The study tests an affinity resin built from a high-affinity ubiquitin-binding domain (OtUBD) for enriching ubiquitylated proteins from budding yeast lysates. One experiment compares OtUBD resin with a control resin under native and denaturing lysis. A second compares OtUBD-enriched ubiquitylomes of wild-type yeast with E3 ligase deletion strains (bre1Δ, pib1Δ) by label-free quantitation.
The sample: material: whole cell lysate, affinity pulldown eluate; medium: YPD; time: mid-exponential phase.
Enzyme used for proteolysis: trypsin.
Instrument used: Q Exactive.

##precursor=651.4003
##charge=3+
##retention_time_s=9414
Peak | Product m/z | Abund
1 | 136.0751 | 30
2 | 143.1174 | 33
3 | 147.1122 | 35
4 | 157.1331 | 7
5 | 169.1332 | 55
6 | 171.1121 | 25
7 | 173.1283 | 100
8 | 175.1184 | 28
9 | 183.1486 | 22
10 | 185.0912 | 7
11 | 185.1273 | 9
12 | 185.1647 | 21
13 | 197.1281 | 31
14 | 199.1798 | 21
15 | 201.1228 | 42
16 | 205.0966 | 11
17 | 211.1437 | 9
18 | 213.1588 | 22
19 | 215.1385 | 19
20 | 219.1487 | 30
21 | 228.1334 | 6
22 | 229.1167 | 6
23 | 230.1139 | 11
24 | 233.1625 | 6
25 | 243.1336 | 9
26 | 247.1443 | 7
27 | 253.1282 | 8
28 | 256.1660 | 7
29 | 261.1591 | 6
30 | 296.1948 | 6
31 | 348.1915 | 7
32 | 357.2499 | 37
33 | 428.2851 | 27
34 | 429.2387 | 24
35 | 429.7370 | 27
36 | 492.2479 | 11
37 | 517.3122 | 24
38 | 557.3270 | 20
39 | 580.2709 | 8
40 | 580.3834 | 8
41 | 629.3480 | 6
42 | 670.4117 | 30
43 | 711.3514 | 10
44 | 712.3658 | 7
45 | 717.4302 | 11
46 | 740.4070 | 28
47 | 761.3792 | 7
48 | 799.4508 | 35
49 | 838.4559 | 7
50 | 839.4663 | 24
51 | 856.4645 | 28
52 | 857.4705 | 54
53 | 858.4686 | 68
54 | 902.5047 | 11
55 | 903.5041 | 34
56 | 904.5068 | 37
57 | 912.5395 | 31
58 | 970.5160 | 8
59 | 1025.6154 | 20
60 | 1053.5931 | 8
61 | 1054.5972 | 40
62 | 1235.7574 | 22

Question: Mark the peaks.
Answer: 147.1122 y1 | 357.2499 y3 | 428.2851 y4 | 557.3270 y5 | 670.4117 y6 | 799.4508 y7 | 912.5395 y8 | 1025.6154 y9 | 1235.7574 y11 | 201.1228 b2 | 348.1915 b3 | 717.4302 b6 | 173.1283 a2 | 517.3122 FIKQ internal

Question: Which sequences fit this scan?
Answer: SIFIKQPILLELEAPIK - firm, 99%

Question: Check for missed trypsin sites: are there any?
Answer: 1 altogether: after K5.

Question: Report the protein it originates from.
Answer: Serine/threonine-protein phosphatase PP1-2 (GLC7, P32598), residues 43 to 59.

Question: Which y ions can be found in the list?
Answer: y1, y3, y4, y5, y6, y7, y8, y9 and y11.